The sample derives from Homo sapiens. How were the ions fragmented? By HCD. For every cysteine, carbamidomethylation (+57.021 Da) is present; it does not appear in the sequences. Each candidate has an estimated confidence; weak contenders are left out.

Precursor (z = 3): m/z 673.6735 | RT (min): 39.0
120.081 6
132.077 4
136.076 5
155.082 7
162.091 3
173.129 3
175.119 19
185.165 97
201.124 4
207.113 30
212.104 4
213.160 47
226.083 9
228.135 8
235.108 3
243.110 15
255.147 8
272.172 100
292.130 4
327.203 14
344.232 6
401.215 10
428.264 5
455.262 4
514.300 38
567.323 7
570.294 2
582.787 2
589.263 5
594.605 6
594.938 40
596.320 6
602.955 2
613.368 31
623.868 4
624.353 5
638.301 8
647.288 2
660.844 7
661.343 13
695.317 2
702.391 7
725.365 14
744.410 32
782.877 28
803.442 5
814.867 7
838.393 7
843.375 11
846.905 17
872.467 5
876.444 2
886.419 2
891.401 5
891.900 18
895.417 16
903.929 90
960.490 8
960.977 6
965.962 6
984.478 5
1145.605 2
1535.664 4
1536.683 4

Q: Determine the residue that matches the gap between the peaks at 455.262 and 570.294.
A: The separation is 115.032, consistent with aspartate (D) at residue mass 115.027.

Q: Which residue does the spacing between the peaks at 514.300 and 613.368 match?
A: A residue mass of 99.068, that of valine (V), matches the observed gap of 99.068.

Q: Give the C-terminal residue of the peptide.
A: R (arginine).

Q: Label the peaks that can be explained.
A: 136.076 (Imm-Y); 175.119 (y1); 185.165 (a2); 213.160 (b2); 228.135 (int(LN)); 243.110 (int(NQ)); 255.147 (y2-NH3); 272.172 (y2); 292.130 (int(YQ)); 327.203 (b3); 401.215 (y3); 455.262 (b4); 514.300 (y4); 570.294 (b5); 596.320 (y9(2+)); 602.955 (y14(3+)); 613.368 (y5); 638.301 (b10(2+)); 660.844 (y10(2+)); 695.317 (b11-NH3(2+)); 725.365 (y11(2+)); 744.410 (y6); 782.877 (y12(2+)); 838.393 (y13-NH3(2+)); 846.905 (y13(2+)); 872.467 (y7); 895.417 (y14-NH3(2+)); 903.929 (y14(2+)); 984.478 (b8)

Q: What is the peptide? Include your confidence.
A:
1) VLNQDEERYQMVLEPR (high, 99%)